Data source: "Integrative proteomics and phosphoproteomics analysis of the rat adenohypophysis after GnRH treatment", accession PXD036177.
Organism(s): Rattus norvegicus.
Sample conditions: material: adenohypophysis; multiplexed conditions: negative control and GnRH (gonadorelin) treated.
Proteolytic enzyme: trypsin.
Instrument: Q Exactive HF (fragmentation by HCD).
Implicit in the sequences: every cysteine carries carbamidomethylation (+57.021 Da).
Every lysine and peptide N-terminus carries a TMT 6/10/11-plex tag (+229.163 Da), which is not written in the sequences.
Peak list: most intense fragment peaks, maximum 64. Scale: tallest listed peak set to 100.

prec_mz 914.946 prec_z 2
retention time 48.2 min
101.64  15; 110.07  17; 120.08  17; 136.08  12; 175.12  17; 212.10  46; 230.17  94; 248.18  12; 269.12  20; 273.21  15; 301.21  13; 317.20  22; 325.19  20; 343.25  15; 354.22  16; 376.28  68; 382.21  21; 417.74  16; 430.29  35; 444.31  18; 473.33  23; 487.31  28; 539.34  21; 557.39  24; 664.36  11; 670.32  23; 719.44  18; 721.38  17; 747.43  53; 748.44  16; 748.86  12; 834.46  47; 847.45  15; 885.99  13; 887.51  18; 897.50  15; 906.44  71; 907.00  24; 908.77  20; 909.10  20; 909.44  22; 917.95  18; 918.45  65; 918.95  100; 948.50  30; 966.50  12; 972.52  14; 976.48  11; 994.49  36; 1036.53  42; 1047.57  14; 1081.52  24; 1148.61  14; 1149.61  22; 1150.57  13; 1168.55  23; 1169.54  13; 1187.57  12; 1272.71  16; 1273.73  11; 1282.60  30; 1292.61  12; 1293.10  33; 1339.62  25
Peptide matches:
1) SLGPYSCSSNGPNLF (almost certain)
Mods: only the fixed ones
Formula: C77[13C]4H122N19[15N]O26S
Monoisotopic mass: 1827.8664 Da
Intensity explained: 37%
Cleavages seen: 10 of 14
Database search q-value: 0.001
From protein: Hemopexin (Hpx, P20059)
Species: Rattus norvegicus
Observed mass: 1827.877 Da
Specificity: one end was not made by the enzyme
Residues whose order the peaks leave open: P4-Y5, P12-F15
Peak identities: 120.08 imm. F | 136.08 imm. Y | 230.17 intact tag | 269.12 int(NGP) | 317.20 b1 | 325.19 int(PNL) | 382.21 int(GPNL) | 430.29 b2 | 487.31 b3 | 747.43 b5 | 834.46 b6 | 906.44 precursor-NH3(2+) | 966.50 a7 | 976.48 b7-H2O | 994.49 b7 | 1081.52 b8 | 1168.55 b9 | 1282.60 b10 | 1339.62 b11